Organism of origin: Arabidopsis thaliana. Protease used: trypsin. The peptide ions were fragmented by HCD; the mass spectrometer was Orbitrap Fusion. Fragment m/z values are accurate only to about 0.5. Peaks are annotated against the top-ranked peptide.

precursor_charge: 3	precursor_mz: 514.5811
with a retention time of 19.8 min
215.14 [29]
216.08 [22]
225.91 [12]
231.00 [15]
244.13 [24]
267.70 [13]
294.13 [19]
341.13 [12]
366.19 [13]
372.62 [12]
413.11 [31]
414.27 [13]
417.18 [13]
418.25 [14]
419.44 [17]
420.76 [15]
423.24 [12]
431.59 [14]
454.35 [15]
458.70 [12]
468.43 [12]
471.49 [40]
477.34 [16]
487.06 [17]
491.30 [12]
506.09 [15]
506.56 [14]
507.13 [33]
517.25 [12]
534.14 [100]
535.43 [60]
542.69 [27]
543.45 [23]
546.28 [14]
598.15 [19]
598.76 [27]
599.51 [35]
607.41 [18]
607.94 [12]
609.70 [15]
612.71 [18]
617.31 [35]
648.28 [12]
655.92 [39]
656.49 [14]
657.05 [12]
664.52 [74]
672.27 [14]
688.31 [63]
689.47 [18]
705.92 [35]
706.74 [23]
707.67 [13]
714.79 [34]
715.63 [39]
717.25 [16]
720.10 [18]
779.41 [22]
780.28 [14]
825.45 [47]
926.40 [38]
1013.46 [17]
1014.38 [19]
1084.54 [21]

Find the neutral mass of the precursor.
1540.721 Da [(m/z − 1.00728) × 3].

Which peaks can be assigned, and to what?
m/z 418.25: y3
m/z 546.28: y4
m/z 617.31: y5
m/z 688.31: y6
m/z 825.45: y7
m/z 413.11: y7++
m/z 926.40: y8
m/z 1013.46: y9
m/z 507.13: y9++
m/z 1084.54: y10
m/z 542.69: y10++
m/z 607.41: y11++
m/z 664.52: y12++
m/z 714.79: y13++
m/z 215.14: b2
m/z 717.25: b7
m/z 454.35: b9-H2O++
m/z 689.47: y6 M+1

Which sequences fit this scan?
  LTNEASTHAAQNER	very strong, 99%

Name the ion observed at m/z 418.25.
m/z 418.25 is identified as y3, representing the last 3 residues (NER), charge 1+.

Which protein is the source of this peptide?
Phototropic-responsive NPH3 family protein NPY1 (NPY1, Q8H1D3), residues 439 to 452 (other genes whose proteins hold it: 3).

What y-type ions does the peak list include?
y3, y4, y5, y6, y7, y8, y9, y10, y11, y12 and y13.

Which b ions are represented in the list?
b2 and b7.